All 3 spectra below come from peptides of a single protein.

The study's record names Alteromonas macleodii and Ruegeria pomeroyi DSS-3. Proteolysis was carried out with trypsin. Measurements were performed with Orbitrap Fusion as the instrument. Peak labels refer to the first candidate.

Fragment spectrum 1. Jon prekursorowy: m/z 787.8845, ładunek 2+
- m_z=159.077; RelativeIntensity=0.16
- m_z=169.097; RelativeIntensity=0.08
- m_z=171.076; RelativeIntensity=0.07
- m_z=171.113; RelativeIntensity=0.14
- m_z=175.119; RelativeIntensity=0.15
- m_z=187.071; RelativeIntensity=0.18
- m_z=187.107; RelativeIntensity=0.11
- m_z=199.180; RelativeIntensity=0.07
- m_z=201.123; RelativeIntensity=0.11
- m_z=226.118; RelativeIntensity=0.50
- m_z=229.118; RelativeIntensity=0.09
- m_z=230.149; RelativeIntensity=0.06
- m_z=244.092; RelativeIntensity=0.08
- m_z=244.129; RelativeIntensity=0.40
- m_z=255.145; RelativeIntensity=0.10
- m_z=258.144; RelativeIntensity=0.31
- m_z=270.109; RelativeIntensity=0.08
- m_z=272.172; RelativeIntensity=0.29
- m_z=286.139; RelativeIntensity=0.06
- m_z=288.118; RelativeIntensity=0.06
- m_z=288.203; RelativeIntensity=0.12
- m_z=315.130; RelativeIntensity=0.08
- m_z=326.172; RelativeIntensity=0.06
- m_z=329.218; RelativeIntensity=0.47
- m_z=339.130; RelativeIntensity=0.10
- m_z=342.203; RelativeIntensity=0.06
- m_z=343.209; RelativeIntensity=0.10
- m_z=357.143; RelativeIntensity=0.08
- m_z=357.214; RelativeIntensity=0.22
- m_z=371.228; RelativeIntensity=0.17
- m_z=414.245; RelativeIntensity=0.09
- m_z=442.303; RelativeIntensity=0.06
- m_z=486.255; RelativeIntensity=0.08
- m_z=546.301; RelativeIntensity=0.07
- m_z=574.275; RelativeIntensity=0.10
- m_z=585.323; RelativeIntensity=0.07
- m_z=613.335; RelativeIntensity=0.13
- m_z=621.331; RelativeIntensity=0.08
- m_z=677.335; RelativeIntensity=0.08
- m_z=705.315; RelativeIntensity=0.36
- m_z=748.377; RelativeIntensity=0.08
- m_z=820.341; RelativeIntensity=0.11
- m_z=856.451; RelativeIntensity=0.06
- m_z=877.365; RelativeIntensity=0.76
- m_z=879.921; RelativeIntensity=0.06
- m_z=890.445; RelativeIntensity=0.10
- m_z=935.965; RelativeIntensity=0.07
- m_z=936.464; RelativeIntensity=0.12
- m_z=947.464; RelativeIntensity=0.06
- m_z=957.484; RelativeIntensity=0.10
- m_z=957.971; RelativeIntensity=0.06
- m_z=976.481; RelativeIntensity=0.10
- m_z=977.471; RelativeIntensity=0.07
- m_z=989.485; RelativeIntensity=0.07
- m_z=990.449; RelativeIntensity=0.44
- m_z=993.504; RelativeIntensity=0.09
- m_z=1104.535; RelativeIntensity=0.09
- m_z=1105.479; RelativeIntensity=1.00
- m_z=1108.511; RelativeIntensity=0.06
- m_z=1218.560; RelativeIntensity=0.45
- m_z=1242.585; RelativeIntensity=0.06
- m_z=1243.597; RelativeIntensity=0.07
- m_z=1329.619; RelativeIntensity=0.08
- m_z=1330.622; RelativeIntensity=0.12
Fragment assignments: y1 at 175.119, y2 at 272.172, y3 at 343.209, y4 at 414.245, y5 at 574.275, y6 at 705.315, y7 at 820.341, y8 at 877.365, y9 at 990.449, y10 at 1105.479, y11 at 1218.560, b2 at 187.107, b3 at 244.129, b4 at 357.214, b6 at 585.323, y2-NH3 at 255.145, b2-H2O at 169.097, b3-H2O at 226.118, a4 at 329.218, int(GL) at 171.113, int(ID-CO) at 201.123, int(ID) at 229.118, int(SGL) at 258.144, int(DLG) at 286.139, int(LID) at 342.203, int(SGLI) at 371.228
Top hit: VSGLIDLGDMC[+57.0215]AAPR
Confidence: 0.99

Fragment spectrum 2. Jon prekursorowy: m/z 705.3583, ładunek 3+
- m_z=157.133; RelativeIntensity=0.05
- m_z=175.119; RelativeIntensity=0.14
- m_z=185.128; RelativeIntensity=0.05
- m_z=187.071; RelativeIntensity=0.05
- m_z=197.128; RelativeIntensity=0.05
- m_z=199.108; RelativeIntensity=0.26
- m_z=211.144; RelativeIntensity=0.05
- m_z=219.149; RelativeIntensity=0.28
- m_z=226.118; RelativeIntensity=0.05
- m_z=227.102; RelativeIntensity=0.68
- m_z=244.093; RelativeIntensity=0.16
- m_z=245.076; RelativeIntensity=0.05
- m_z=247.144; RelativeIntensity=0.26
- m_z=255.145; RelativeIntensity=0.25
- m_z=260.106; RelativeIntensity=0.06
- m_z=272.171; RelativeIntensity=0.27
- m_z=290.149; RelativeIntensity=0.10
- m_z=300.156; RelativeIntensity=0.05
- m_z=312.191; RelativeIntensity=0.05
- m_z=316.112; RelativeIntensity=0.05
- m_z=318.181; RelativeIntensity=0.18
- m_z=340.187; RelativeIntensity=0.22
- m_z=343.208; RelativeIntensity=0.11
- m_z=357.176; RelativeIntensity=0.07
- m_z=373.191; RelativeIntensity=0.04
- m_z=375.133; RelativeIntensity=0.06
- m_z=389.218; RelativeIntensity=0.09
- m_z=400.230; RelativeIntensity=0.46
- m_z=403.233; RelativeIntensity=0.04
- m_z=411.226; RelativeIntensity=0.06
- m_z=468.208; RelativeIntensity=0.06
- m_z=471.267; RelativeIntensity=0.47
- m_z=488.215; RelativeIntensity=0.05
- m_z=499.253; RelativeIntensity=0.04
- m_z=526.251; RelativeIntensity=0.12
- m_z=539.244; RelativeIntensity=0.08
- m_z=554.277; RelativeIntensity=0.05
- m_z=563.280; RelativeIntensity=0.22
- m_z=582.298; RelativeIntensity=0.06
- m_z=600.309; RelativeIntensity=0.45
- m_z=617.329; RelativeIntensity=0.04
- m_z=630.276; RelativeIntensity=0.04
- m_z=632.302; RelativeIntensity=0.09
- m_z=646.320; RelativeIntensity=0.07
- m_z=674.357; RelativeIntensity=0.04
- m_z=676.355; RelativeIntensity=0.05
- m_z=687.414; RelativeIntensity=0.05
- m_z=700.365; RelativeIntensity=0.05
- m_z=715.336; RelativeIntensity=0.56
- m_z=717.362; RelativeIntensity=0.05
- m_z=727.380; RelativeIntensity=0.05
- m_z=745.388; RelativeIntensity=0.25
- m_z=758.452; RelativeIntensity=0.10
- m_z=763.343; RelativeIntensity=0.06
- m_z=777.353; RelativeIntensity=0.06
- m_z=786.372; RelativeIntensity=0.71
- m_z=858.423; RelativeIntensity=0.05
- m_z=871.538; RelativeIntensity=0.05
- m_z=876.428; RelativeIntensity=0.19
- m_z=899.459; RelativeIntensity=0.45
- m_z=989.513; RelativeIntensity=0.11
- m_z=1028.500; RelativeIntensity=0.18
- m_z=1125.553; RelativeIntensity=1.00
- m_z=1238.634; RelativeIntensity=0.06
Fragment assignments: y1 at 175.119, y2 at 272.171, y3 at 343.208, y4 at 400.230, y5 at 471.267, y6 at 600.309, y7 at 715.336, y8 at 786.372, y9 at 899.459, y10 at 1028.500, y11 at 1125.553, y11++ at 563.280, y12 at 1238.634, b2 at 247.144, b3 at 318.181, b4 at 389.218, b6 at 617.329, b7 at 674.357, b8 at 745.388, b9 at 876.428, b10 at 989.513, y2-NH3 at 255.145, y6-H2O at 582.298, y11-H2O++ at 554.277, b8-H2O at 727.380, b9-H2O at 858.423, a2 at 219.149, int(AL-CO) at 157.133, int(AL) at 185.128, int(AD) at 187.071, int(PE-CO) at 199.108, int(LP) at 211.144, int(GAP) at 226.118, int(PE) at 227.102, int(DGA) at 244.093, int(DE) at 245.076, int(GAM) at 260.106, int(FAA) at 290.149, int(ALD) at 300.156, int(ADE) at 316.112, int(LPE) at 340.187, int(ALDG) at 357.176, int(GAML) at 373.191, int(DGAM) at 375.133, int(FAAL) at 403.233, int(PEIA) at 411.226, int(PEIAD) at 526.251
Top hit: VFAALDGAMLPEIADEAGAPR
Confidence: 0.99

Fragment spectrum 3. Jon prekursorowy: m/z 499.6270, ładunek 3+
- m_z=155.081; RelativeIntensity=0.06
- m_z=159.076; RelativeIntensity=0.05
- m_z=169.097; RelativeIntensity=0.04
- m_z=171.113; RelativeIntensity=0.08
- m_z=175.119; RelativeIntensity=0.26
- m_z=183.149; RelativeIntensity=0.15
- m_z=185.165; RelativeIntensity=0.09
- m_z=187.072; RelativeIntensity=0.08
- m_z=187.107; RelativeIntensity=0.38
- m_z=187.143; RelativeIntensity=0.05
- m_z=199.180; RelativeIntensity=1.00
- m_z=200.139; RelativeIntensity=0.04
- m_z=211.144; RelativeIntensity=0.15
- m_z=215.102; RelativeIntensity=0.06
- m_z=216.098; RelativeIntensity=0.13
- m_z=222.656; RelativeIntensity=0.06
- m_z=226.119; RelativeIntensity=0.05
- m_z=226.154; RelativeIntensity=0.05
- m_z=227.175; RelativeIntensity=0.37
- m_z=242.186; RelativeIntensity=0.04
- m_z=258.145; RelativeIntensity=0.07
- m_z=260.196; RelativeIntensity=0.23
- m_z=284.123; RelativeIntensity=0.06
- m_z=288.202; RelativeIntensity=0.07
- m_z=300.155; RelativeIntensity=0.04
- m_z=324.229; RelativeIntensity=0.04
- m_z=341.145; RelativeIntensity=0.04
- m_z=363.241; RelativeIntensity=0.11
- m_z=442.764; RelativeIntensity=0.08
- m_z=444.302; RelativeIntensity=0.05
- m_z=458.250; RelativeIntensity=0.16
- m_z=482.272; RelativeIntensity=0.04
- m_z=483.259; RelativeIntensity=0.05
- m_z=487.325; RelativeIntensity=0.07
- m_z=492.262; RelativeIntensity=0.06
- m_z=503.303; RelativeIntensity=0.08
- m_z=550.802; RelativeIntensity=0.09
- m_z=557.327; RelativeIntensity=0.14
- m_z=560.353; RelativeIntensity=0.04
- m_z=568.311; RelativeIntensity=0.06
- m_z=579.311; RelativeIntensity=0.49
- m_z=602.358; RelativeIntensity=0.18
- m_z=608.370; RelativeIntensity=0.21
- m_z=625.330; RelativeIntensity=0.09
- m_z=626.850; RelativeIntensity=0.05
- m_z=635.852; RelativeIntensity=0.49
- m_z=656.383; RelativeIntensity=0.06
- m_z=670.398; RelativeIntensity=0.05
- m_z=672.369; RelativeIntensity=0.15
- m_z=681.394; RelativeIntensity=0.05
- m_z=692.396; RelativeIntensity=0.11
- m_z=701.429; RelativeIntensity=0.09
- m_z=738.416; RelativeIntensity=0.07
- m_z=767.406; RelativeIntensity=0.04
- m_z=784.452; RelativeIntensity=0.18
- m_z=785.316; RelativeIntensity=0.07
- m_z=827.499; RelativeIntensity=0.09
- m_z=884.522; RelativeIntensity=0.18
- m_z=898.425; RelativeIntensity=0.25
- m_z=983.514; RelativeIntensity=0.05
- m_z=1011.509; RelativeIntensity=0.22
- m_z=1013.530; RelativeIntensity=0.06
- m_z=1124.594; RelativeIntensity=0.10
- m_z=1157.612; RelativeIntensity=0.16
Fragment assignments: y2 at 260.196, y3++ at 187.143, y4 at 487.325, y5 at 602.358, y7 at 827.499, y8 at 884.522, y8++ at 442.764, y10++ at 550.802, y11 at 1157.612, y11++ at 579.311, y12++ at 635.852, y13++ at 692.396, b2 at 227.175, b11 at 1124.594, y2-H2O at 242.186, y12-H2O++ at 626.850, a2 at 199.180, int(GP) at 155.081, int(EG-CO) at 159.076, int(IG) at 171.113, int(EG) at 187.072, int(PK) at 226.154, int(IGS) at 258.145, int(EGP) at 284.123, int(PKDNI) at 568.311, int(PKDNIL) at 681.394
Top hit: ILIGSEGPKDNILK
Confidence: 0.99

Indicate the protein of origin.
M23/M37 peptidase/aminotransferase, class III (SPO0791, Q5LVB1, Ruegeria pomeroyi).

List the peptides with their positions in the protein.
VFAALDGAMLPEIADEAGAPR (77-97), VSGLIDLGDMCAAPR (216-230), ILIGSEGPKDNILK (958-971).

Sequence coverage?
In residues: 50 of 1018, or 5%.